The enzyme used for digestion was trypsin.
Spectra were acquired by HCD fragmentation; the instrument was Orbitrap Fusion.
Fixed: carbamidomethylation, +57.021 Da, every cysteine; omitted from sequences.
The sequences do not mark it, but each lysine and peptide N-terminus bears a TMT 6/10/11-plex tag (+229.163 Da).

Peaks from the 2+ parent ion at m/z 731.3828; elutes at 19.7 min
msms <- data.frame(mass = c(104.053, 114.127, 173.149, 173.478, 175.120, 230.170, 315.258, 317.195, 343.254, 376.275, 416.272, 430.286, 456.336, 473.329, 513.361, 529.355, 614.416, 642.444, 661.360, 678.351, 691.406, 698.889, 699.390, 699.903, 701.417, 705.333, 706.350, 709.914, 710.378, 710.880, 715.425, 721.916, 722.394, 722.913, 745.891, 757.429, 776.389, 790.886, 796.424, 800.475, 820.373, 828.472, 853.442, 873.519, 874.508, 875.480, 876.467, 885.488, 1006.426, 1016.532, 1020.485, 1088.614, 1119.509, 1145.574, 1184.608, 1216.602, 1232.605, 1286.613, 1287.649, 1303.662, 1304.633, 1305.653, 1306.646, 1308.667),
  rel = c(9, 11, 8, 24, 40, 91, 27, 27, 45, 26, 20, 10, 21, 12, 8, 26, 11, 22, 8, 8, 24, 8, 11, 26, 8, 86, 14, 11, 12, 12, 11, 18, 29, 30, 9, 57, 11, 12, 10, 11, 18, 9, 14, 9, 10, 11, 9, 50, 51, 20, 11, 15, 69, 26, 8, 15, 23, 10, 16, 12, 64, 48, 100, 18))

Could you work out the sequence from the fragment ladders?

The precursor appears at m/z 731.3828 with charge 2+; its neutral mass is 1460.751 Da.

y series, reading in from the C-terminus, initial value water plus a proton (19.018):
y1 175.120: +156.102 = R
y3 317.195: +142.075 = perhaps A + A
y(n) 705.333: +388.138 = a gap, left open
y(n) 820.373: +115.040 = D
y(n) 1006.426: +186.053 = a mass that would fit A + D, or E + G
y(n) 1119.509: +113.083 = L/I
Intact peptide (MH+) less the final y ion: 342.25 = L/I with the terminal +229.16

b ladder (N-terminus first), start = proton (1.007):
b1 343.254: +342.247 = L/I with the terminal +229.16
b2 456.336: +113.082 = L/I
b3 513.361: +57.025 = G
b5 757.429: +244.068 = a mass that would fit D + E
b6 828.472: +71.043 = A
b7 885.488: +57.016 = G
b8 1016.532: +131.044 = M
b9 1145.574: +129.042 = E
b10 1216.602: +71.028 = A
b11 1287.649: +71.047 = A
(MH+ - H2O) less the final b ion: 156.10 = R

Between the cleavages of b 513.361 and y 820.373, by the precursor mass: 129.03 = E

The peptide comes out as LLGEDAGMEAAR, calculated mass 1460.750 Da. These steps cannot tell L from I.

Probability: 99%
Ion assignments: 104.053 (immonium M), 175.120 (y(1)), 230.170 (cleaved tag), 315.258 (a(1)), 317.195 (y(3)), 343.254 (b(1)), 456.336 (b(2)), 513.361 (b(3)), 705.333 (y(7)), 757.429 (b(5)), 800.475 (a(6)), 820.373 (y(8)), 828.472 (b(6)), 885.488 (b(7)), 1006.426 (y(10)), 1016.532 (b(8)), 1119.509 (y(11)), 1145.574 (b(9)), 1216.602 (b(10)), 1287.649 (b(11))